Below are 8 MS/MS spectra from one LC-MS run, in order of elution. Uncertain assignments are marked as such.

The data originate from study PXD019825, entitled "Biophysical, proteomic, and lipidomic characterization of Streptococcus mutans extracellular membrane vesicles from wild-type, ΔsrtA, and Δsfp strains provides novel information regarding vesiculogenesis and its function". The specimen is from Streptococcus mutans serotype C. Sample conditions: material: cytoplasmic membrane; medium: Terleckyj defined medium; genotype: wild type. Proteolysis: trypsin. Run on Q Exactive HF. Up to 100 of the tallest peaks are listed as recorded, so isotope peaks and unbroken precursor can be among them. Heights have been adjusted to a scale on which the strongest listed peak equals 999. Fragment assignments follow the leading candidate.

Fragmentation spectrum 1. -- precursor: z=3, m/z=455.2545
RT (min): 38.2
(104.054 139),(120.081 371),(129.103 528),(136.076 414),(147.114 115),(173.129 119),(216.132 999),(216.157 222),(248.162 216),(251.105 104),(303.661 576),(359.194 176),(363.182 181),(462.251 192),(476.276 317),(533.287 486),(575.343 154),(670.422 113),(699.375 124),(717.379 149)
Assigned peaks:
  147.11 y1 +K
  248.16 y2 +T
  476.28 y4 +VE
  575.34 y5 +V
  129.10 y1-H2O
  359.19 y3-H2O
  104.05 immonium M
ID: MDKTITVVVETK
Confidence in the match: probable, 90%
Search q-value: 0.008

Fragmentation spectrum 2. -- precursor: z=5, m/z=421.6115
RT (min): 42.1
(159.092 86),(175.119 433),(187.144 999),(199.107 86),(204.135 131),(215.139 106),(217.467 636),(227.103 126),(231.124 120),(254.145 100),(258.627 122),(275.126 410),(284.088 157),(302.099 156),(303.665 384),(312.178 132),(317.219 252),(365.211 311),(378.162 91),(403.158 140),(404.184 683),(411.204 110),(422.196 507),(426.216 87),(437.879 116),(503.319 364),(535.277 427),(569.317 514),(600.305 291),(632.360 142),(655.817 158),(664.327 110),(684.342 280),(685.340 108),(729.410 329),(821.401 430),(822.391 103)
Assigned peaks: -
ID: unassigned

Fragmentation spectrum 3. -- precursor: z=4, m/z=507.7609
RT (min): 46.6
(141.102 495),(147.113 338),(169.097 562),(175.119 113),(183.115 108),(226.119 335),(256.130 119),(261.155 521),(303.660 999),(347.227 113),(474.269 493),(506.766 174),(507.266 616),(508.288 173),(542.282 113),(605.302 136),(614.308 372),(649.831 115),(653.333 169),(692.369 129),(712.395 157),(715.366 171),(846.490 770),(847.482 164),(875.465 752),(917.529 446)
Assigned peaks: -
ID: no confident match

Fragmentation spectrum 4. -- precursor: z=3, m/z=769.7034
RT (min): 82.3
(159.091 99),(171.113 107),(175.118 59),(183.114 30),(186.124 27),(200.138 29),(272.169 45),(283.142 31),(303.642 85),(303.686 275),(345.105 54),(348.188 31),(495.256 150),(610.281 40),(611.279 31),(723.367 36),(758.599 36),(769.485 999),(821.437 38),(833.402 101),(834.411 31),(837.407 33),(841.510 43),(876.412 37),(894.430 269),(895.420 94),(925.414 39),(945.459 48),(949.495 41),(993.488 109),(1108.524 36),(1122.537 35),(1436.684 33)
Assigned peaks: -
ID: no peptide assigned
Part of the spectrum fits: AVDNDIKNWQEVGNLDFGGSK (3+, m/z 769.38): b2 171.11, y4 348.19, y5 495.26, y6 610.28, y7 723.37, y8 837.41, y9 894.43, y11 1122.54, y13 1436.68

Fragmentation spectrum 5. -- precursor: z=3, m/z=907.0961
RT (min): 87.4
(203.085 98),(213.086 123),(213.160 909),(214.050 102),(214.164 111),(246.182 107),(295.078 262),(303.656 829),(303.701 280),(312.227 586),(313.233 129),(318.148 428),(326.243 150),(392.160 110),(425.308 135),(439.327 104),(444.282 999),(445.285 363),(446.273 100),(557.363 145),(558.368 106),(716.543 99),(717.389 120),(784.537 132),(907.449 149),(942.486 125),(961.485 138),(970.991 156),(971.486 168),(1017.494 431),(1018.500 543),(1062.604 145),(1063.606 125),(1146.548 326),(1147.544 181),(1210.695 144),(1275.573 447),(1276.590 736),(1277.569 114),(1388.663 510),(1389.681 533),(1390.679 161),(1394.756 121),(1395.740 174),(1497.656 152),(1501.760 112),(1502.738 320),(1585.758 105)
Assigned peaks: -
ID: unassigned

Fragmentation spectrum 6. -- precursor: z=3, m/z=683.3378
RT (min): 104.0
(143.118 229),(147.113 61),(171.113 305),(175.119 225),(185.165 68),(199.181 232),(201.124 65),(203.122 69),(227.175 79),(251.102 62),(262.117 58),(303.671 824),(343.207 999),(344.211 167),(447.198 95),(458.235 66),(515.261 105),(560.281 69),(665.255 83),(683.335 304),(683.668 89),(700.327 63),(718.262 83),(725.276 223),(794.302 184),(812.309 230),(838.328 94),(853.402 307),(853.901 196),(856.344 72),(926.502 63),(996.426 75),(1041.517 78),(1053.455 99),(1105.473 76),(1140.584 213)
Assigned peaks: -
ID: none found

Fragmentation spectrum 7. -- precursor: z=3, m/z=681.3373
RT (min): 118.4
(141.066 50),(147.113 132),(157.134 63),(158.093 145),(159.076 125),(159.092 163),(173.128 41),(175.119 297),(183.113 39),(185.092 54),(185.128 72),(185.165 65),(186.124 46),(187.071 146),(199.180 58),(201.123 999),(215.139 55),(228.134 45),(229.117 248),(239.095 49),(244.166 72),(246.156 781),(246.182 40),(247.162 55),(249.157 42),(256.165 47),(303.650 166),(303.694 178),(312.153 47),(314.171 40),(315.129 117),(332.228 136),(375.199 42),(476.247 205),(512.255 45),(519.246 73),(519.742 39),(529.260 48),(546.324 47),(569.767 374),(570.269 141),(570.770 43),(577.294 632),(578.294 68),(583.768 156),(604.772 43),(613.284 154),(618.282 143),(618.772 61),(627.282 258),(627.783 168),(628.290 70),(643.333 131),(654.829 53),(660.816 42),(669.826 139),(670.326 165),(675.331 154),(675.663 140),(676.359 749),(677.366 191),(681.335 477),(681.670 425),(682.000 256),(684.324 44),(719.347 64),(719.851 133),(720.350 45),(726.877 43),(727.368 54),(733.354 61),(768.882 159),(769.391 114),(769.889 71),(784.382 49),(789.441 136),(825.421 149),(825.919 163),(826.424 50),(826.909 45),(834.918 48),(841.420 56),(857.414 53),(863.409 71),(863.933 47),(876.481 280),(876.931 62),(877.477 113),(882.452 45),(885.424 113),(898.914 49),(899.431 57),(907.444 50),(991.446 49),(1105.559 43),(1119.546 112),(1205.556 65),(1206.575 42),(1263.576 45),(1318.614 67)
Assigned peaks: -
ID: not identified

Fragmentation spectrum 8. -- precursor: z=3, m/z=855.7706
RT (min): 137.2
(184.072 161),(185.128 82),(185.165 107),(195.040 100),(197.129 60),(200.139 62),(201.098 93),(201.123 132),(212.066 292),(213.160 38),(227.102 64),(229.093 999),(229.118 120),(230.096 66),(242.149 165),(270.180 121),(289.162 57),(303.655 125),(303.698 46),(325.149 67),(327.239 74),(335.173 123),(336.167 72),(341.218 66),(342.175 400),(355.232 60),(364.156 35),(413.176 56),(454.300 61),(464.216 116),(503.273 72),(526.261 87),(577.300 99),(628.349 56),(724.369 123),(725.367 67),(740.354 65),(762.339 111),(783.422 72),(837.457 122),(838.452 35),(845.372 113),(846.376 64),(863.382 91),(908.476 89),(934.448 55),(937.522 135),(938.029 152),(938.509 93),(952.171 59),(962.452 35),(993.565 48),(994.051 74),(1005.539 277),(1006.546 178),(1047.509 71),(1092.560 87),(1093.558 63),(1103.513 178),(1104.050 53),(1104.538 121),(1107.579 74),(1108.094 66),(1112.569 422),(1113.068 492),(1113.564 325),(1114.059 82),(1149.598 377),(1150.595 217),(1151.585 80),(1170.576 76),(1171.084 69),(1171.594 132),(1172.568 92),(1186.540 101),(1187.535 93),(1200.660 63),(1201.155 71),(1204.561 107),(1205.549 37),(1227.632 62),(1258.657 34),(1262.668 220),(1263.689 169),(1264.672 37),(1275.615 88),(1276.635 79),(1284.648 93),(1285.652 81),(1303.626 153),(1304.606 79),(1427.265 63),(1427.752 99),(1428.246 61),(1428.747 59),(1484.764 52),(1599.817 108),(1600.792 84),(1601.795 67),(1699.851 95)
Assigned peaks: -
ID: no confident match